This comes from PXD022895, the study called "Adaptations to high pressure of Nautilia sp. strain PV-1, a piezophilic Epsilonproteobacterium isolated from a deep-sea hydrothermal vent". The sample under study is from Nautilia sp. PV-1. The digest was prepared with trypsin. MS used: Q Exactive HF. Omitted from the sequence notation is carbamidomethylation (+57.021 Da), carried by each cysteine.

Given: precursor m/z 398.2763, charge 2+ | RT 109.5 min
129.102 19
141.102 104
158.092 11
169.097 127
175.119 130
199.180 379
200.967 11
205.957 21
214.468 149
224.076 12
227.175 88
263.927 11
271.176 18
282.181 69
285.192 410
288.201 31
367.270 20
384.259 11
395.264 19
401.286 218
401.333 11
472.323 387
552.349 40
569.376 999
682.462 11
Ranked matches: {"ILPALLR": "fairly high, 95%"}
Mods: none
Formula: C38H70N10O8
Precursor error: +0.3 ppm
Bonds covered: 6 of 6
Order not fixed by the main ion series: none
Fragment annotation: 141.102 is int PA-CO, 158.092 is y1-NH3, 169.097 is int PA, 175.119 is y1, 199.180 is a2, 227.175 is b2, 271.176 is y2-NH3, 282.181 is int LPA, 285.192 is y5^2, 288.201 is y2, 367.270 is a4, 384.259 is y3-NH3, 395.264 is b4, 401.286 is y3, 472.323 is y4, 552.349 is y5-NH3, 569.376 is y5, 682.462 is y6